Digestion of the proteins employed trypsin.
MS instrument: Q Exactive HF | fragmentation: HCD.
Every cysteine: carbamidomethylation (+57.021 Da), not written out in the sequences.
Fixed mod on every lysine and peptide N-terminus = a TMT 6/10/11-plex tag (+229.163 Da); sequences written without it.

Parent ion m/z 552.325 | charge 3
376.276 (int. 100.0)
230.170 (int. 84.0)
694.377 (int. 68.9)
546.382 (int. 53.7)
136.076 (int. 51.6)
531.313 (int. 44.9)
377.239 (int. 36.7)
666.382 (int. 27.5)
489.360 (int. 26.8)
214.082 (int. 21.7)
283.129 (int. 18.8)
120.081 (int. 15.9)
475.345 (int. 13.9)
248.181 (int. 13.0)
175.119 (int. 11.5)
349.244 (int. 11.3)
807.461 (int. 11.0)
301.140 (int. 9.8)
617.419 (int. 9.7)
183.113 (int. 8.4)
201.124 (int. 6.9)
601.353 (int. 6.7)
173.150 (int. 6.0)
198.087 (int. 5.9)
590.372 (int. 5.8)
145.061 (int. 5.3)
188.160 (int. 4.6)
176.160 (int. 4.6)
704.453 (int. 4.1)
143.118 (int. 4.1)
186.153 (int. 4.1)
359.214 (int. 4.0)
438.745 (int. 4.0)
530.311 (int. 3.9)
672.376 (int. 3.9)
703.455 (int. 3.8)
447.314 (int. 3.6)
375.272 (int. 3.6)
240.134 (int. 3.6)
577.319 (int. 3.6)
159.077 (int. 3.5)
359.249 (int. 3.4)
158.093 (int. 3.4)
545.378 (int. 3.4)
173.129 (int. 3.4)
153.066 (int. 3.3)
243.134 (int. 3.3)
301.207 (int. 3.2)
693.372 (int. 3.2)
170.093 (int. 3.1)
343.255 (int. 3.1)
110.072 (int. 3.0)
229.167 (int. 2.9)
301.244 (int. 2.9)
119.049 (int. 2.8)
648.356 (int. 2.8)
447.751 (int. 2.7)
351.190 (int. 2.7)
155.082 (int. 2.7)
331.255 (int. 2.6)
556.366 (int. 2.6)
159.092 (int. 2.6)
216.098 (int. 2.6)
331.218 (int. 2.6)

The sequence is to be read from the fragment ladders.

In neutral form, the 3+ precursor at m/z 552.325 has a mass of 1653.953 Da.

y ions read from the C-terminal end; the starting point is water plus a proton (19.018):
y1 376.276: +357.258 = K(+229.16)
y2 489.360: +113.084 = L/I
y3 546.382: +57.022 = G
y4 617.419: +71.037 = A
y5 704.453: +87.034 = S
Spacing between the final y ion and MH+: 950.51 = a gap that this step does not resolve

b ladder as read from the N-terminus, with a proton (1.007) as the base:
b1 377.239: +376.232 = F with the terminal +229.16
b3 531.313: +154.074 = a mass that would fit G + P
b4 694.377: +163.064 = Y
b5 807.461: +113.084 = L/I

Given the precursor mass, the b ion at 807.461 and the y ion at 704.453 break bonds that are 144.05 apart: a mass that would fit G + S

From these steps alone: F<154.074>YL<144.05>SAGLK. Mass does not tell L from I, so L stands for either.

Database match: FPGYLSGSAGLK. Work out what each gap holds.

PG accounts for the 154.074 gap (calc. 154.074).
SG accounts for the 144.05 gap (calc. 144.053).
Whole peptide: calculated 1653.950 Da, measured 1653.953.

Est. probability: 0.99
Explained peaks: 120.081 -> Imm-F | 136.076 -> Imm-Y | 145.061 -> internal SG | 155.082 -> internal PG | 159.077 -> internal SA | 173.129 -> internal LS-CO | 183.113 -> internal LS-H2O | 198.087 -> internal GSA-H2O | 201.124 -> internal LS | 216.098 -> internal GSA | 230.170 -> tag ion | 349.244 -> a1 | 359.249 -> y1-NH3 | 376.276 -> y1 | 377.239 -> b1 | 489.360 -> y2 | 531.313 -> b3 | 546.382 -> y3 | 617.419 -> y4 | 666.382 -> a4 | 694.377 -> b4 | 704.453 -> y5 | 807.461 -> b5